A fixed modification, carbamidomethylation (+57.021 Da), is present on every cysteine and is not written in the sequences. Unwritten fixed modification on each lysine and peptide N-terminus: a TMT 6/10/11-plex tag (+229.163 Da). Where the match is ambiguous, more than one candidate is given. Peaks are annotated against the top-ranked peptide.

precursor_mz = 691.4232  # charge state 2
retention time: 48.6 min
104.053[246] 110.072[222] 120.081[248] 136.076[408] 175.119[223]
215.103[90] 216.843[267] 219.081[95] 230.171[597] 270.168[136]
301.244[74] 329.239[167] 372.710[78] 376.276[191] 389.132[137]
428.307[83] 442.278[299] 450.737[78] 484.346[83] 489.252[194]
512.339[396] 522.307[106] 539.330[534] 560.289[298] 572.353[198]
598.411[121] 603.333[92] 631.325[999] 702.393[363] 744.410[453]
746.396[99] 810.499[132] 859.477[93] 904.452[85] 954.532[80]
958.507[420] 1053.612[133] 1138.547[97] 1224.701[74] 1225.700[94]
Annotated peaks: y(1) at 175.119; y(5) at 572.353; y(9) at 954.532; y(10) at 1053.612; b(1) at 329.239; b(2) at 428.307; b(4) at 598.411; b(6) at 810.499; a(1) at 301.244; whole tag at 230.171
Leading candidate: VVGLPDLLGNR
Conf.: 90%
PTMs: only the fixed ones; Monoisotopic mass: 1380.8292 Da; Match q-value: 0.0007; Precursor neutral mass: 1380.832 Da; Stretches of unproven order: G3-L4, P5-D6, L7-N10
Probably co-isolated: SGDAAIVDMVPGKPMCVESFSDYPPLGR (5+), giving y(4) at 442.278; b(3) at 489.252; y(5) at 539.330; b(4) at 560.289; b(5) at 631.325; y(6) at 702.393; b(6) at 744.410; y(8) at 904.452; b(8) at 958.507; y(10) at 1138.547

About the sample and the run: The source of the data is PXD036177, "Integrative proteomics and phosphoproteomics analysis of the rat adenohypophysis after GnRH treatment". The origin of the sample is Rattus norvegicus. Sample conditions: material: adenohypophysis; multiplexed conditions: negative control and GnRH (gonadorelin) treated. For digestion, trypsin was used. MS instrument: Q Exactive HF | fragmentation: HCD.